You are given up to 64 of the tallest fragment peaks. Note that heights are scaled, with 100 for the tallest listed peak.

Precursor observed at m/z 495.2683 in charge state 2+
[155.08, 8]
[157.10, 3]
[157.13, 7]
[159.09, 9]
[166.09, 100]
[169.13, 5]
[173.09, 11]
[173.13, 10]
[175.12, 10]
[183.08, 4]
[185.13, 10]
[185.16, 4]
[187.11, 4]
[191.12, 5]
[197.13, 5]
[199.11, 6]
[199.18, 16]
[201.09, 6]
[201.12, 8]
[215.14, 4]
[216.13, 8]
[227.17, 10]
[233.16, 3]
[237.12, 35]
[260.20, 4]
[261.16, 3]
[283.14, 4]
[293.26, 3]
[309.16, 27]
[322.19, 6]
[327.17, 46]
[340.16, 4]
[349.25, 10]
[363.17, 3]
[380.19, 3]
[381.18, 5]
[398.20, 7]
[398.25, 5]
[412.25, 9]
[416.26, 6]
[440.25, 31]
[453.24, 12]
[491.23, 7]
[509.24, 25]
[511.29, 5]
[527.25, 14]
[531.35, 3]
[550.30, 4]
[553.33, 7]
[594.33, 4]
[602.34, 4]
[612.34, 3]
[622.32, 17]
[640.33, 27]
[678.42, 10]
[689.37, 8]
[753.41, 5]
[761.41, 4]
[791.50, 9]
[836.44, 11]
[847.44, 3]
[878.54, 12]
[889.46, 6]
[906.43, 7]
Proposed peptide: EAPTQILAF
Probability: 0.99
Could also be: -
Mods: none | Molecular formula: C46H72N10O14 | Calculated mass: 988.5229 Da | Error: -0.9 ppm | Matched intensity: 54% | From protein: Lon protease (lon, O66605) | Position in protein: 360-368 | Order taken from the database: E1-A2, P3-Q5
Peak labels: 166.09 is y1, 173.09 is a2, 183.08 is b2-H2O, 201.09 is b2, 237.12 is y2, 309.16 is internal PTQ-H2O, 327.17 is internal PTQ, 381.18 is b4-H2O, 398.20 is internal APTQ, 440.25 is internal PTQI, 509.24 is b5-H2O, 527.25 is b5, 553.33 is internal PTQIL, 622.32 is b6-H2O, 640.33 is b6, 753.41 is b7

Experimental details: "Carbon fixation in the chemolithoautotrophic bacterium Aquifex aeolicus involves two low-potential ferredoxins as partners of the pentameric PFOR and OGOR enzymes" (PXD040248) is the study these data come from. Organism(s): Aquifex aeolicus. Experimental condition: strain: VF5; material: cells; medium: SME mineral medium with thiosulfate under H2/CO2; time: late exponential phase; extract: total protein extract (5% SDS), S-Trap digestion. Digestion: trypsin. Note that the data were acquired on Q Exactive with HCD fragmentation.